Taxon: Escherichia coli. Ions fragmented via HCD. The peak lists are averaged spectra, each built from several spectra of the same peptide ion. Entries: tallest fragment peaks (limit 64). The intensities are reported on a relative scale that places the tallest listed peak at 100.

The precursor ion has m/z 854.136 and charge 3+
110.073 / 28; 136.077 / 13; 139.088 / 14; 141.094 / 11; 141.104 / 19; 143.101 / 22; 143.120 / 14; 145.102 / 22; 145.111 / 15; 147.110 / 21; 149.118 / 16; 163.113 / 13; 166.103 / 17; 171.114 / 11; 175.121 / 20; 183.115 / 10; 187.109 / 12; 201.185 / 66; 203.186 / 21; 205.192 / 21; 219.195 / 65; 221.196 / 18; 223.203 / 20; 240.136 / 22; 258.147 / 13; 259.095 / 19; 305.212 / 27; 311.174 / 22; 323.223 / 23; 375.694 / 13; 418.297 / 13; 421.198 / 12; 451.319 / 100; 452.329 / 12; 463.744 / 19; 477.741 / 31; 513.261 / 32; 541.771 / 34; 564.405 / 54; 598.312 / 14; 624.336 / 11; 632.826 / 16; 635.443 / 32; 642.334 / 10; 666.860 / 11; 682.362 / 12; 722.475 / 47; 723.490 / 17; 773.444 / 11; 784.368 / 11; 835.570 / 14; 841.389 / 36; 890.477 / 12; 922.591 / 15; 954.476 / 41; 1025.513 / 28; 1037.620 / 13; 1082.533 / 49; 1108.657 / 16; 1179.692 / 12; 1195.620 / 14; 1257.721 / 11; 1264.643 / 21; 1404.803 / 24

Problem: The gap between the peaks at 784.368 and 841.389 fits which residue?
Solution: Peak-to-peak difference 57.021; matches glycine (G), residue mass 57.021.

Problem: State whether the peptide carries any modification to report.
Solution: Yes (an iTRAQ 8-plex tag on the N-terminus, oxidation on M2, carbamidomethylation on C4 and an iTRAQ 8-plex tag on K20).

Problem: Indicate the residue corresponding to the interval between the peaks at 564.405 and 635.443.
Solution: Taking the difference yields 71.038, in agreement with alanine (A), residue mass 71.037.

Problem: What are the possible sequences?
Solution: (+304.21)-TM(+15.99)AC(+57.02)GIAGLSVAADSLSAIK(+304.21)
Reliability: 0.99

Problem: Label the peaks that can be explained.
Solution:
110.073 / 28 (unknown); 136.077 / 13 (unknown); 139.088 / 14 (unknown); 141.094 / 11 (unknown); 141.104 / 19 (unknown); 143.101 / 22 (unknown); 143.120 / 14 (unknown); 145.102 / 22 (unknown); 145.111 / 15 (unknown); 147.110 / 21 (unknown); 149.118 / 16 (unknown); 163.113 / 13 (unknown); 166.103 / 17 (unknown); 171.114 / 11 (unknown); 175.121 / 20 (unknown); 183.115 / 10 (unknown); 187.109 / 12 (unknown); 201.185 / 66 (unknown); 203.186 / 21 (unknown); 205.192 / 21 (unknown); 219.195 / 65 (unknown); 221.196 / 18 (unknown); 223.203 / 20 (unknown); 240.136 / 22 (GLS-H2O internal); 258.147 / 13 (GLS internal); 259.095 / 19 (unknown); 305.212 / 27 (cleaved tag); 311.174 / 22 (unknown); 323.223 / 23 (unknown); 375.694 / 13 (unknown); 418.297 / 13 (unknown); 421.198 / 12 (unknown); 451.319 / 100 (y1); 452.329 / 12 (y1 M+1); 463.744 / 19 (unknown); 477.741 / 31 (unknown); 513.261 / 32 (unknown); 541.771 / 34 (unknown); 564.405 / 54 (y2); 598.312 / 14 (unknown); 624.336 / 11 (b3); 632.826 / 16 (unknown); 635.443 / 32 (y3); 642.334 / 10 (unknown); 666.860 / 11 (unknown); 682.362 / 12 (unknown); 722.475 / 47 (y4); 723.490 / 17 (y4 M+1); 773.444 / 11 (unknown); 784.368 / 11 (b4); 835.570 / 14 (unknown); 841.389 / 36 (b5); 890.477 / 12 (b6-CH4SO); 922.591 / 15 (y6); 954.476 / 41 (b6); 1025.513 / 28 (b7); 1037.620 / 13 (y7); 1082.533 / 49 (b8); 1108.657 / 16 (y8); 1179.692 / 12 (y9); 1195.620 / 14 (b9); 1257.721 / 11 (unknown); 1264.643 / 21 (b10-H2O); 1404.803 / 24 (unknown)